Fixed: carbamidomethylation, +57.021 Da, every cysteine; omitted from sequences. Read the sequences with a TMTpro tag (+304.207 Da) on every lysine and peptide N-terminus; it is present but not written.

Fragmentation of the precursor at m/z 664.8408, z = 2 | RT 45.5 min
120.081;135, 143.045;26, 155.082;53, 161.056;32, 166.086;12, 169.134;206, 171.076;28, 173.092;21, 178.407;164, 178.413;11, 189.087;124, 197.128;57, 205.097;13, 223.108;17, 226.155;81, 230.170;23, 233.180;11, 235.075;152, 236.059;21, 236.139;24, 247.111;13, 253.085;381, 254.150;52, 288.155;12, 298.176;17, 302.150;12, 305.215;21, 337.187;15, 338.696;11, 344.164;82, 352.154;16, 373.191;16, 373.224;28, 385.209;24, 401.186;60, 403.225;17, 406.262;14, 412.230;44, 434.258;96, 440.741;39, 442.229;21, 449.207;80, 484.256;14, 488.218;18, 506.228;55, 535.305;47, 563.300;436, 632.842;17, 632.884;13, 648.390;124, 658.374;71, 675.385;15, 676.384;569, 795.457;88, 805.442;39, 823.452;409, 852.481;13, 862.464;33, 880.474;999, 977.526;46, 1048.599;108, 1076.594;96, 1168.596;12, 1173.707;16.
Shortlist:
1) EEIFGPVM[Oxidation]S - 99%
Modifications: oxidation on M8
Formula: C53[13C]7H94N10[15N]2O19S
Monoisotopic mass: 1327.6654 Da
Precursor mass error: +1.2 ppm
Bond coverage: 7 of 8
Protein: 4-trimethylaminobutyraldehyde dehydrogenase (ALDH9A1, P49189)
Position in protein: 390-398
Observed mass: 1327.667 Da
Cleavage: one end was not made by the enzyme
Order not fixed by the main ion series: M8-S9
Ion assignments:
| m/z | ion |
|---|---|
| 120.081 | immonium F |
| 155.082 | int(GP) |
| 169.134 | int(PV-CO) |
| 189.087 | y_2-CH4SO |
| 197.128 | int(PV) |
| 205.097 | int(FG) |
| 235.075 | y_2-H2O |
| 247.111 | int(VM[Oxidation]) |
| 253.085 | y_2 |
| 254.150 | int(GPV) |
| 288.155 | y_3-CH4SO |
| 302.150 | int(FGP) |
| 305.215 | cleaved tag |
| 344.164 | int(PVM[Oxidation]) |
| 352.154 | y_3 |
| 385.209 | y_4-CH4SO |
| 401.186 | int(GPVM[Oxidation]) |
| 406.262 | a_1 |
| 434.258 | b_1 |
| 442.229 | y_5-CH4SO |
| 449.207 | y_4 |
| 488.218 | y_5-H2O |
| 506.228 | y_5 |
| 535.305 | a_2 |
| 563.300 | b_2 |
| 632.842 | parent-CH4SO²⁺ |
| 648.390 | a_3 |
| 658.374 | b_3-H2O |
| 676.384 | b_3 |
| 795.457 | a_4 |
| 805.442 | b_4-H2O |
| 823.452 | b_4 |
| 852.481 | a_5 |
| 862.464 | b_5-H2O |
| 880.474 | b_5 |
| 977.526 | b_6 |
| 1048.599 | a_7 |
| 1076.594 | b_7 |

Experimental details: The material is from Homo sapiens. Sample conditions: strain: HCT116; material: cell lysate; extract: soluble fraction after 48-58 °C heat gradient; multiplexed treatments: water control, O-acetyl-ADP-ribose, ADP-ribose, nicotinamide, NAD, AMP (1 mM each). Enzymatic digestion was performed using trypsin. Fragmentation: HCD; instrument: Orbitrap Fusion Lumos.